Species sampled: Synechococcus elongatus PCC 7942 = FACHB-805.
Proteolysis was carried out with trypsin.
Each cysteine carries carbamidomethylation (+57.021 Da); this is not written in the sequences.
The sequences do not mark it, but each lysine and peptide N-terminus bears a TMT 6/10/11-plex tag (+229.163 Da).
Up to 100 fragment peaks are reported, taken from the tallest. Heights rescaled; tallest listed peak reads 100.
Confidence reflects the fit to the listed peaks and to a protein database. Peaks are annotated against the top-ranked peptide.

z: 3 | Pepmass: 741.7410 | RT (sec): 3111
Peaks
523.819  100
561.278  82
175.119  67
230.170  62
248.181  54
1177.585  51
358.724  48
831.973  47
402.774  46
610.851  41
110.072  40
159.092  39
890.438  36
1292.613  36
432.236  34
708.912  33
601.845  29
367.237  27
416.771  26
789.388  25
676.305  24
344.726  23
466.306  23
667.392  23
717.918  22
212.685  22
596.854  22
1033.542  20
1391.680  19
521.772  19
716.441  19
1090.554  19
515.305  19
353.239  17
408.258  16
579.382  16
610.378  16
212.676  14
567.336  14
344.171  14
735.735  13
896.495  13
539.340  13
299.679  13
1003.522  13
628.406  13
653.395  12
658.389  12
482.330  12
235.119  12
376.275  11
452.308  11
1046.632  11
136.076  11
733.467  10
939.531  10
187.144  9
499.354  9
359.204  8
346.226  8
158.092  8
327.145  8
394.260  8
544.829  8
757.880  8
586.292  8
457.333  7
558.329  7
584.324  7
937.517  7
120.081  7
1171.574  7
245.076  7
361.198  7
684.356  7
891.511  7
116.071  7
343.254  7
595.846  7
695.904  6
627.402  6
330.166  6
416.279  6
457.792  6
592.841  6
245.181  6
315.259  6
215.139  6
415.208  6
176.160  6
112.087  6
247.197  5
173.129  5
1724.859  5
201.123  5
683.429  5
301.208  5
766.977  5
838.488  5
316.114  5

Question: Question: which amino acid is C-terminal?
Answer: That is arginine (R).

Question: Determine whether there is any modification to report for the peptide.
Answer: Modifications to report: none.

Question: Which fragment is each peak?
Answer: 175.119 = y1 +R | 361.198 = y2 +W | 432.236 = y3 +A | 561.278 = y4 +E | 676.305 = y5 +D | 789.388 = y6 +I | 890.438 = y7 +T | 1003.522 = y8 +L | 1090.554 = y9 +S | 1177.585 = y10 +S | 1292.613 = y11 +D | 1391.680 = y12 +V | 1724.859 = y15 +PHV | 343.254 = b1 +L | 499.354 = b2 +R | 733.467 = b4 +PH | 367.237 = b4²⁺ | 416.771 = b5²⁺ +V | 466.306 = b6²⁺ +V | 1046.632 = b7 +D | 523.819 = b7²⁺ | 567.336 = b8²⁺ +S | 610.851 = b9²⁺ +S | 667.392 = b10²⁺ +L | 717.918 = b11²⁺ +T | 831.973 = b13²⁺ +ID | 896.495 = b14²⁺ +E | 158.092 = y1-NH3 | 344.171 = y2-NH3 | 415.208 = y3-NH3 | 482.330 = b2-NH3 | 579.382 = b3-NH3 | 716.441 = b4-NH3 | 358.724 = b4-NH3²⁺ | 408.258 = b5-NH3²⁺ | 457.792 = b6-NH3²⁺ | 515.305 = b7-NH3²⁺ | 558.329 = b8-H2O²⁺ | 601.845 = b9-H2O²⁺ | 658.389 = b10-H2O²⁺ | 708.912 = b11-H2O²⁺ | 315.259 = a1 | 735.735 = precursor-H2O³⁺ | 173.129 = SL-CO internal | 187.144 = LT-CO internal | 201.123 = SL internal | 215.139 = LT internal | 235.119 = PH internal | 245.076 = DE internal | 316.114 = DEA internal | 330.166 = TID internal | 110.072 = immonium H | 112.087 = immonium R-NH3 | 159.092 = immonium W | 230.170 = whole tag

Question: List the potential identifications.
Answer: LRPHVVDSSLTIDEAWR, probability 99%

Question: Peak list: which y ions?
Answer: y1, y2, y3, y4, y5, y6, y7, y8, y9, y10, y11, y12 and y15.

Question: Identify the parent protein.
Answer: Adenylosuccinate synthetase (purA, Q31KI0), residues 196 to 212; number of other genes with the same peptide: 1.

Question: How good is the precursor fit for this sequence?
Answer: The theoretical m/z is 741.7410, which gives an error of +0.1 ppm.

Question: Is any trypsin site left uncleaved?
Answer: None present.